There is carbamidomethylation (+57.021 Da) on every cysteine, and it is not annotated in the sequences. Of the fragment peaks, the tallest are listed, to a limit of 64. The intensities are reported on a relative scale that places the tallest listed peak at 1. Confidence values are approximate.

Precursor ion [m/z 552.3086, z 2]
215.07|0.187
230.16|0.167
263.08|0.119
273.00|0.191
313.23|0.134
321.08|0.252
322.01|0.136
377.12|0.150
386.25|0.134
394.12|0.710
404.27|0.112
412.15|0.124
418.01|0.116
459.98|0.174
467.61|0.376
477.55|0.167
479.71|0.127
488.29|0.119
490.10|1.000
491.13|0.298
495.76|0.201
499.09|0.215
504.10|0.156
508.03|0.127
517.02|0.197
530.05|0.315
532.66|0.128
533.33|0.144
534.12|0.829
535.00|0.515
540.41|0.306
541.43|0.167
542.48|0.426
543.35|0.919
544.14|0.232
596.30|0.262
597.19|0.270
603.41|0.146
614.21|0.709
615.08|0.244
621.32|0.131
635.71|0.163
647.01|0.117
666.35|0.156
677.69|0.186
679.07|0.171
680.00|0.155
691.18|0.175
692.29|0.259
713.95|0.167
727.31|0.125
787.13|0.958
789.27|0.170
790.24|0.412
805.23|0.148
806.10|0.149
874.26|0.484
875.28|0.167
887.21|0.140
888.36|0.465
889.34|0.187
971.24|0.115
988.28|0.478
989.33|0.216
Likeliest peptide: IANTTILFNP - 99%
PTMs: none
Chemical formula: C51H82N12O15
Theoretical neutral mass: 1102.6023 Da
Mass error: +0.4 ppm
Explained intensity: 30%
Protein: Glutamine synthetase (KP509_03G083600, A0A8T2V8U4)
Protein positions: 348-357
Organism: Ceratopteris richardii
Neutral mass: 1102.603 Da
Order not shown by the fragments: I1-N3, T4-I6
Identified fragments:
y3: 377.12
y4: 490.10
y4 iso1: 491.13
precursor-H2O^2: 543.35
b6-NH3: 597.19
b6: 614.21
b6 iso1: 615.08
b7: 727.31
y7: 805.23
b8: 874.26
b8 iso1: 875.28
b9: 988.28
b9 iso1: 989.33

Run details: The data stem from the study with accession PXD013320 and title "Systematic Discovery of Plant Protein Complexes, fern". Biological source: Ceratopteris richardii. Recorded for this sample: run type: fraction series; material: frond extract; extract: native extract, size exclusion chromatography. Digest: trypsin. Measured on Orbitrap Fusion. Fragment m/z values are accurate only to about 0.5.